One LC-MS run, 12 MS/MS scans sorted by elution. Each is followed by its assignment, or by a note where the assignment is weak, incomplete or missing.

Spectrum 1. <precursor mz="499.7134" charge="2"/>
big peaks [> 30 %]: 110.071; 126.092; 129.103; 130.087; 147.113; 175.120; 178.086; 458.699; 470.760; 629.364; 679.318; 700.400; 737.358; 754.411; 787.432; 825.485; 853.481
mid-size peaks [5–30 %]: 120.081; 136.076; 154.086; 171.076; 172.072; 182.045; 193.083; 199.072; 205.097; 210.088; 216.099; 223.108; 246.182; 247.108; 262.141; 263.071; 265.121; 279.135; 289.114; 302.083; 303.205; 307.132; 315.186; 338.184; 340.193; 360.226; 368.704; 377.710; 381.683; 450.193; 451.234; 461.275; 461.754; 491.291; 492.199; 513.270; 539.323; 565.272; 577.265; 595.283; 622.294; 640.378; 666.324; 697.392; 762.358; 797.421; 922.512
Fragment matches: 679.318 y(6), 175.120 y(1), 120.081 imm F, 172.072 b(2), 762.358 y(7)-CH4SO, 622.294 y(5), 565.272 y(4), 451.234 y(3), 302.083 b(3)-NH3
Potential peptides:
1) GNM(+15.99)GGNFER isolated at M+1 (90%)
Cleavages seen: 6 of 8
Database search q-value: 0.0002
Measured neutral mass: 997.412 Da (M+1 peak)

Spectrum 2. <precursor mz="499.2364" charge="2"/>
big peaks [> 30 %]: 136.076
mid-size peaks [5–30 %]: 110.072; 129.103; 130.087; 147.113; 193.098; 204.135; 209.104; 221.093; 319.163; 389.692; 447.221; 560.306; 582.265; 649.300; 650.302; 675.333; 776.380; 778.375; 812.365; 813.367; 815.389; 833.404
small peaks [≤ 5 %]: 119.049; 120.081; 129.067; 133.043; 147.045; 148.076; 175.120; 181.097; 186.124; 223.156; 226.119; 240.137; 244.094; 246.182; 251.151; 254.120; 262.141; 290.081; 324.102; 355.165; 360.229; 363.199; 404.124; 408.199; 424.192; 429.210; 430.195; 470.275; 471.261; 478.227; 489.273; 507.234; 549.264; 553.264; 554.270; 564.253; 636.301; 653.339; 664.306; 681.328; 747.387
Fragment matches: 136.076 imm Y, 129.103 y(1)-H2O, 193.098 a(2), 833.404 y(8), 147.113 y(1), 221.093 b(2), 204.135 y(2), 560.306 y(5), 319.163 y(3), 675.333 y(6), 130.087 y(1)-NH3, 776.380 y(7), 447.221 y(4), 815.389 y(8)-H2O, 430.195 y(4)-NH3, 408.199 y(8)-H2O++, 244.094 int(QD), 429.210 y(4)-H2O, 186.124 y(2)-H2O
Potential peptides:
1) YGTDIQDGK isolated at M+1 (99%)
Cleavages seen: 8 of 8
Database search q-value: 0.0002
Measured neutral mass: 996.458 Da (M+1 peak)

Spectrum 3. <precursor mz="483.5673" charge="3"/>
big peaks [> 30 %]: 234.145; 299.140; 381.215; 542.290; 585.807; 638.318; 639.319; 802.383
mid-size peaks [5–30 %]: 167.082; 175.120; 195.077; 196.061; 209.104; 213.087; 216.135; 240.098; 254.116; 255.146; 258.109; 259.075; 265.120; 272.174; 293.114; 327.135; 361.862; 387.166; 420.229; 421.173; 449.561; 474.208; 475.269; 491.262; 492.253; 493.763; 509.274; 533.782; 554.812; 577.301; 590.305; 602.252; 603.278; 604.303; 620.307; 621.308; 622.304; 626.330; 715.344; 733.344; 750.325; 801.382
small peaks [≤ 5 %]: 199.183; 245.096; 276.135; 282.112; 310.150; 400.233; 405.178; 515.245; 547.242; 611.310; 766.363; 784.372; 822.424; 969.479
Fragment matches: 585.807 y(10)++, 542.290 y(9)++, 493.763 y(8)++, 259.075 b(2)-H2O, 420.229 y(7)++, 175.120 y(1), 626.330 y(5), 361.862 y(9)+++, 213.087 b(2)-CH4SO, 255.146 y(2)-NH3, 533.782 y(9)-NH3++, 272.174 y(2), 822.424 y(7)-NH3, 400.233 y(3)
Potential peptides:
1) EM(+15.99)SPFGRPEQPR isolated at M+2 (99%)
Cleavages seen: 8 of 11
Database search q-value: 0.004
Measured neutral mass: 1447.680 Da (M+2 peak)

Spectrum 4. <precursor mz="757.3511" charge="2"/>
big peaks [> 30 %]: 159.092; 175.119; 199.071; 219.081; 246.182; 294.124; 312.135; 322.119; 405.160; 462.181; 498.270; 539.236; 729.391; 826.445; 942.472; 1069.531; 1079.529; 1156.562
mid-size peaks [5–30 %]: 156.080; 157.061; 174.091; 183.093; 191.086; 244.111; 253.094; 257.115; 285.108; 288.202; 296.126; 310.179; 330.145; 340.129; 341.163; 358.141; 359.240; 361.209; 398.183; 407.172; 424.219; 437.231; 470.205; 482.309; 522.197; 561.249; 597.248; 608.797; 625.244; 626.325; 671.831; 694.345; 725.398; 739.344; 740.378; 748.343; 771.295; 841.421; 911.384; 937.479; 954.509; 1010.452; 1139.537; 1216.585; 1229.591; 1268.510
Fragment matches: 159.092 imm W, 1156.562 y(10), 826.445 y(7), 498.270 y(4), 246.182 y(2), 1069.531 y(9), 626.325 y(5), 330.145 a(2), 725.398 y(6), 937.479 y(8)-NH3, 340.129 b(2)-H2O, 954.509 y(8), 361.209 y(3), 748.343 precursor-H2O++, 1139.537 y(10)-NH3, 1268.510 b(10), 771.295 b(6)-H2O, 671.831 y(11)++, 358.141 b(2)
Potential peptides:
1) (+42.01)-EWSDQTVQHDVK (55%)
2) none of these (45%)
Measured neutral mass: 1512.688 Da

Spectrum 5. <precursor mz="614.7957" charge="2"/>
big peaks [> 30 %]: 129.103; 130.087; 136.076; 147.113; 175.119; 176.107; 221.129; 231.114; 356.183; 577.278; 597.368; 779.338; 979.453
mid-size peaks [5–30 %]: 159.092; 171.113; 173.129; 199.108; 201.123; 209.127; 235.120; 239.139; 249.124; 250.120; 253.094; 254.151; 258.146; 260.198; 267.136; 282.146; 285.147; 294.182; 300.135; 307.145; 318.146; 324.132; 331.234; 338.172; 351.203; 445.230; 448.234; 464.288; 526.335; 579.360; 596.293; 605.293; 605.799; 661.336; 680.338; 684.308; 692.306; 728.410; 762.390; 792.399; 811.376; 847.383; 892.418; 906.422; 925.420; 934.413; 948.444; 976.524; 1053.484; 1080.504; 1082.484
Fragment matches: 979.453 y(8), 779.338 y(6), 221.129 a(2), 175.119 y(1), 231.114 b(2)-H2O, 577.278 y(4), 892.418 y(7), 692.306 y(5), 318.146 b(3)-H2O, 249.124 b(2), 1080.504 y(9), 448.234 y(3)
Potential peptides:
1) FTSLSDEC(+57.02)IR isolated at M+1 (90%)
Cleavages seen: 8 of 9
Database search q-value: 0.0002
Measured neutral mass: 1227.577 Da (M+1 peak)

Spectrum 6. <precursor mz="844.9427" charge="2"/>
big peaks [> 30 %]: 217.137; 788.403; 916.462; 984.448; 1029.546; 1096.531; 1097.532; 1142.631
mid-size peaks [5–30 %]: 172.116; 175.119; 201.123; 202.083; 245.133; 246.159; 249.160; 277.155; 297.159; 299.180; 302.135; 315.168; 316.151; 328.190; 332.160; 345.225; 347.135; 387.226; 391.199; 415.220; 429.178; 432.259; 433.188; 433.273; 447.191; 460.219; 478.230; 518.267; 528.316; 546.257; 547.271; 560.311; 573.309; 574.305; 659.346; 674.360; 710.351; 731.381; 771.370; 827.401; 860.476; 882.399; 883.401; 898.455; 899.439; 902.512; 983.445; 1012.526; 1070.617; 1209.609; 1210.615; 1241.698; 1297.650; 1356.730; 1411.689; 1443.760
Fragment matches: 916.462 y(9), 788.403 y(8), 1029.546 y(10), 1142.631 y(11), 217.137 a(2), 245.133 b(2), 447.191 b(4), 175.119 y(1), 302.135 int(SDV), 415.220 int(LSDV), 546.257 b(5), 899.439 y(9)-NH3, 731.381 y(7), 1443.760 y(14), 518.267 a(5), 659.346 b(6), 246.159 y(2), 1241.698 y(12), 316.151 int(LSD), 315.168 int(SQV), 202.083 int(NS), 345.225 y(3), 429.178 b(4)-H2O, 560.311 y(5), 674.360 y(6), 1356.730 y(13), 297.159 int(SQV-H2O), 898.455 y(9)-H2O, 1012.526 y(10)-NH3, 328.190 int(DVL), 771.370 y(8)-NH3, 201.123 int(LS)
Potential peptides:
1) MLSDVLLQGGNSQVAR isolated at M+1 (99%)
Cleavages seen: 13 of 15
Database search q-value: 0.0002
Measured neutral mass: 1687.871 Da (M+1 peak)

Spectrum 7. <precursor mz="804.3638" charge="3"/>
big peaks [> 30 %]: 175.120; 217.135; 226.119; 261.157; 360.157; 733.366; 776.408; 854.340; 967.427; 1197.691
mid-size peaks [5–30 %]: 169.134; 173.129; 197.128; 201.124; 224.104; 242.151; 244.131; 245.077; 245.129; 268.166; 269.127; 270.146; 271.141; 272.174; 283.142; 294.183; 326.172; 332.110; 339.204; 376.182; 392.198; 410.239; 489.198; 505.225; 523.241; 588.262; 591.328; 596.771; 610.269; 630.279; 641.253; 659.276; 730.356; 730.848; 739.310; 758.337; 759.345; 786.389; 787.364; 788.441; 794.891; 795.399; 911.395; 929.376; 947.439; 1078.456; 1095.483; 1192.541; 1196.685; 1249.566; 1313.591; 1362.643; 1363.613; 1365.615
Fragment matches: 261.157 y(2), 854.340 y(7), 967.427 y(8), 360.157 int(PFD), 489.198 int(PFDE), 610.269 y(5), 271.141 b(3), 596.771 y(10)++, 392.198 y(3), 339.204 int(PQI), 739.310 y(6), 1363.613 y(12), 1249.566 y(11), 1192.541 y(10), 283.142 int(GPQ), 759.345 b(7), 244.131 y(2)-NH3, 505.225 y(4)-H2O, 523.241 y(4), 1095.483 y(9), 1078.456 y(9)-NH3, 630.279 b(6), 269.127 int(GNP), 588.262 y(10)-NH3++, 332.110 int(DES)
Potential peptides:
1) VGNPFDESTVNGPQIDESMMNK isolated at M+2 (98%)
Cleavages seen: 14 of 21
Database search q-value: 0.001
Measured neutral mass: 2410.070 Da (M+2 peak)

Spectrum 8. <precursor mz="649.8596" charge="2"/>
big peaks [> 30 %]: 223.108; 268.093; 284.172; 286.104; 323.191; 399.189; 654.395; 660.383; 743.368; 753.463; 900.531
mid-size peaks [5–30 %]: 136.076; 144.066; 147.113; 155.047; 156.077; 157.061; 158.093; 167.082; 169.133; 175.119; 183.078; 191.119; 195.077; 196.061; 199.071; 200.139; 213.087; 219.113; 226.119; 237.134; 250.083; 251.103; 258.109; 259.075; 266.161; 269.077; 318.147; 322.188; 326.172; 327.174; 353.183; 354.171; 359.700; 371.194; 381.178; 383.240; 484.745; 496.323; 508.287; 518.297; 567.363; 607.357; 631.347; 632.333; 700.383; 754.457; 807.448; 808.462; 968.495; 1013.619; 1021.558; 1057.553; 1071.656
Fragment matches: 286.104 b(2), 900.531 y(8), 654.395 y(6), 284.172 y(2), 753.463 y(7), 399.189 b(3), 268.093 b(2)-H2O, 266.161 y(2)-H2O, 147.113 y(1), 383.240 y(3), 1013.619 y(9), 381.178 b(3)-H2O, 144.066 a(1), 371.194 a(3), 237.134 int(VH), 269.077 b(2)-NH3, 258.109 a(2), 567.363 y(5), 496.323 y(4)
Potential peptides:
1) (+42.01)-ENIFVSAIVHK (75%)
2) none of these (25%)
Measured neutral mass: 1297.705 Da

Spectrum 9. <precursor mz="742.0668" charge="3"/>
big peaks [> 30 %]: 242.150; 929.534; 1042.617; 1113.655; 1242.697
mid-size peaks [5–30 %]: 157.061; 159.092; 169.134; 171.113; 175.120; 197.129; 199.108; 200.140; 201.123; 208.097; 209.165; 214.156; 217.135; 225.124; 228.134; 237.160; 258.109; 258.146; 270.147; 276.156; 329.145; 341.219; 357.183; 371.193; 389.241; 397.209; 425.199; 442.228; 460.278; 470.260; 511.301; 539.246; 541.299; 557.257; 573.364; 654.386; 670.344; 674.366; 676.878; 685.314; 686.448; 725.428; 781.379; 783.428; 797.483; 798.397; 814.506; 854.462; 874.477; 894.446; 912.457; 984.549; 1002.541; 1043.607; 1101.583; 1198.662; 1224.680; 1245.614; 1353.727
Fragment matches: 1198.662 y(11), 674.366 y(6), 894.446 b(8)-H2O, 874.477 y(8), 781.379 b(7)-NH3, 1002.541 y(9), 539.246 b(5)-NH3, 912.457 b(8), 511.301 y(5), 685.314 b(6), 798.397 b(7)
Potential peptides:
1) QNALEELNIPVQTVYGHLGK isolated at M+1 (90%)
Cleavages seen: 8 of 19
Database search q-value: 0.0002
Measured neutral mass: 2223.179 Da (M+1 peak)

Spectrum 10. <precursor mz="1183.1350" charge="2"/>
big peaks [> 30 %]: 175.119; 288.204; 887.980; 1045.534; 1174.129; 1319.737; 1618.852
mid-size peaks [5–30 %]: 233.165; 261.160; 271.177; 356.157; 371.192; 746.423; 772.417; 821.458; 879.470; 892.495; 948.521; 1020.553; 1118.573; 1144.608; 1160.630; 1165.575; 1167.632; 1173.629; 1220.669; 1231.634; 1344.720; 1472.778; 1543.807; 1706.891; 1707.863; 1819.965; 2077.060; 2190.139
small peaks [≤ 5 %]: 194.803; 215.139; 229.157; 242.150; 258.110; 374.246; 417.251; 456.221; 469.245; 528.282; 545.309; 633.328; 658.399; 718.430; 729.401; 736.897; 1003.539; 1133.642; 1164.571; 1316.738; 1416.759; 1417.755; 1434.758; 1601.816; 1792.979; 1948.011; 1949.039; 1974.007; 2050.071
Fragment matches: 887.980 y(15)++, 1045.534 b(9), 1319.737 y(11), 175.119 y(1), 288.204 y(2), 1618.852 y(14), 1174.129 precursor-NH3++, 746.423 b(6), 261.160 b(2), 1173.629 precursor-H2O++, 233.165 a(2), 1220.669 y(10), 2077.060 b(18), 1020.553 y(8), 1344.720 b(12), 2190.139 b(19), 1819.965 b(16), 1144.608 b(10), 1543.807 b(14), 879.470 y(15)-NH3++, 1706.891 b(15), 1472.778 b(13), 772.417 b(14)++, 271.177 y(2)-NH3, 892.495 y(7), 1231.634 b(11), 821.458 y(6), 371.192 int(LQE), 1133.642 y(9), 456.221 int(DRPS), 718.430 a(6), 528.282 y(4)-NH3, 545.309 y(4), 658.399 y(5), 417.251 y(3), 1974.007 y(17)-NH3, 242.150 int(IQ), 729.401 b(6)-NH3, 1434.758 y(12), 215.139 int(IT), 1417.755 y(12)-NH3, 374.246 b(3), 1416.759 y(12)-H2O, 1003.539 y(8)-NH3, 1948.011 b(17), 258.110 int(QE), 1601.816 y(14)-NH3, 736.897 b(13)++
Potential peptides:
1) FLITDRPSDVSIQAYLQELR isolated at M+1 (99%)
Cleavages seen: 16 of 19
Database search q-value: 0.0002
Measured neutral mass: 2364.255 Da (M+1 peak)

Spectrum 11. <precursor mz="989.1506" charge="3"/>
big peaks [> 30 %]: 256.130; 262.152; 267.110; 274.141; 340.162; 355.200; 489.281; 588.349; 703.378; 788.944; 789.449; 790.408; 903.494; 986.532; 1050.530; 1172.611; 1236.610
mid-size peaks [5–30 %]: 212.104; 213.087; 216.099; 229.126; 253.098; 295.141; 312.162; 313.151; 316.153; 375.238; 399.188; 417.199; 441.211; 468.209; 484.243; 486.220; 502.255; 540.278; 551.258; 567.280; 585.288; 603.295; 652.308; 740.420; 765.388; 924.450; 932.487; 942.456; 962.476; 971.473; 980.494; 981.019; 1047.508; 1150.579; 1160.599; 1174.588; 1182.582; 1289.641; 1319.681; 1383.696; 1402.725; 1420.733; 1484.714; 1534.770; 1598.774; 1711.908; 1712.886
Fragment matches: 790.408 y(7), 903.494 y(8), 340.162 int(QPN), 1236.610 y(10), 1050.530 y(9), 256.130 b(3)-H2O, 1172.611 y(10)-CH4SO, 588.349 y(5), 986.532 y(9)-CH4SO, 489.281 y(4), 703.378 y(6), 355.200 b(4)-H2O, 262.152 y(2), 274.141 b(3), 1598.774 y(13), 313.151 int(PNT), 212.104 int(PN), 316.153 int(SVE), 1534.770 y(13)-CH4SO, 1319.681 y(11)-CH4SO, 942.456 b(10), 585.288 b(6)-H2O, 417.199 int(SVET), 603.295 b(6), 375.238 y(3), 441.211 int(QPNT), 484.243 b(5)-H2O, 540.278 int(PNTLN), 1420.733 y(12)-CH4SO, 551.258 int(PGGQPN), 295.141 int(PNT-H2O), 502.255 b(5), 216.099 int(NT), 924.450 b(10)-H2O
Potential peptides:
1) SVSVETPGGQPNTLNTFWM(+15.99)LSDVNLSR (75%)
2) none of these (25%)
Measured neutral mass: 2964.430 Da

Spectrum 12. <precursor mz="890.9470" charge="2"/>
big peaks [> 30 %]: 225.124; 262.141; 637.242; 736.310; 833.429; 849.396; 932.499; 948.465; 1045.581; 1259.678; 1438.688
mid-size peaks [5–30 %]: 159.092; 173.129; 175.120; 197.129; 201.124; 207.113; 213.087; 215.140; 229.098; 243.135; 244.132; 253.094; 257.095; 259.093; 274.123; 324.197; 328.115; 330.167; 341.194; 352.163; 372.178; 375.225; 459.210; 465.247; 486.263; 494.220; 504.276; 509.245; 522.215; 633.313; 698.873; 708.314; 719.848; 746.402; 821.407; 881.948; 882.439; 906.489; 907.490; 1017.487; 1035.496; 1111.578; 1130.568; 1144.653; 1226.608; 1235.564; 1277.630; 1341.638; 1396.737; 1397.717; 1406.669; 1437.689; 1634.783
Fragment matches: 637.242 b(5), 736.310 b(6), 225.124 int(IE-H2O), 849.396 b(7), 262.141 y(2), 948.465 b(8), 833.429 y(7), 1045.581 y(9), 1259.678 y(11), 932.499 y(8), 1017.487 b(9)-H2O, 494.220 a(4), 375.225 y(3), 1144.653 y(10), 698.873 y(12)++, 633.313 y(5), 243.135 int(IE), 1406.669 b(12), 522.215 b(4), 1035.496 b(9), 1130.568 b(10)-H2O, 253.094 int(HD), 215.140 int(IE-CO), 1277.630 b(11), 708.314 a(6), 1396.737 y(12), 459.210 int(SIEE), 173.129 int(SI-CO), 746.402 y(6), 882.439 precursor-NH3++, 259.093 int(EE), 244.132 y(2)-H2O, 201.124 int(SI), 509.245 b(9)-H2O++, 352.163 int(HDV), 821.407 a(7), 330.167 int(SIE), 257.095 b(2), 881.948 precursor-H2O++, 372.178 int(IEE), 465.247 int(HDVL), 1634.783 b(14)
Potential peptides:
1) C(+39.99)LQHDVLVSIEEIDK (75%)
2) none of these (25%)
Measured neutral mass: 1779.879 Da

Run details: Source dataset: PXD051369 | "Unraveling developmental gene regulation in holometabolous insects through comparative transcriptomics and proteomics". This one is from Bombyx mori. Recorded for this sample: material: whole animal; time: pupa, day 3 post-pupation; stage: pupa. The proteins were cleaved with trypsin. The instrument in this experiment was Orbitrap Exploris 480; ions were fragmented by HCD.